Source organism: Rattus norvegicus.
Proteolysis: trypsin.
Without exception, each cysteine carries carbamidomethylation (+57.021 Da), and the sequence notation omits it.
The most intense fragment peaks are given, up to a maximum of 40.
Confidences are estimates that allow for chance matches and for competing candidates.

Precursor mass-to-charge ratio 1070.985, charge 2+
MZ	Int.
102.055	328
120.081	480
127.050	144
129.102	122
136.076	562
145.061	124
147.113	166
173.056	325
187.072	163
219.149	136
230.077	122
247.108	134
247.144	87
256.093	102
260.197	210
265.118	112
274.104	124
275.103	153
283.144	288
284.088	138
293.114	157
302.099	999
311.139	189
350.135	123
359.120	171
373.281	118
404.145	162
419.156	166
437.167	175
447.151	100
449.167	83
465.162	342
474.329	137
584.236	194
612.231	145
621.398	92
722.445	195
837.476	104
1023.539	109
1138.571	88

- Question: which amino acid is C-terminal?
  K (lysine).

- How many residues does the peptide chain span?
  Residues: 18.

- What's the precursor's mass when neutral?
  The value is 2139.955 Da, the product of (m/z − 1.00728) and 2.

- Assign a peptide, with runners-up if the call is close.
  1) DGEYFVEYDGEN[+0.9840]TFTILK (confidence 99%)

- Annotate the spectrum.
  {"302.10": "b3", "136.08": "Imm-Y", "120.08": "Imm-F", "465.16": "b4", "102.06": "Imm-E", "173.06": "b2", "283.14": "internal YF-CO", "260.20": "y2", "722.45": "y6", "584.24": "a5", "311.14": "internal YF", "437.17": "a4", "147.11": "y1", "187.07": "internal GE", "293.11": "internal EY", "275.10": "internal EY-H2O", "612.23": "b5", "284.09": "b3-H2O", "474.33": "y4", "219.15": "internal FV-CO", "145.06": "a2", "274.10": "a3", "350.14": "internal GEY", "129.10": "y1-H2O", "373.28": "y3", "265.12": "internal EY-CO", "1023.54": "y9", "837.48": "y7", "447.15": "b4-H2O", "621.40": "y5", "1138.57": "y10", "247.14": "internal FV"}

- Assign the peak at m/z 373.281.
  The peak at m/z 373.281 belongs to y3, i.e. the last 3 residues (ILK), charge 1+.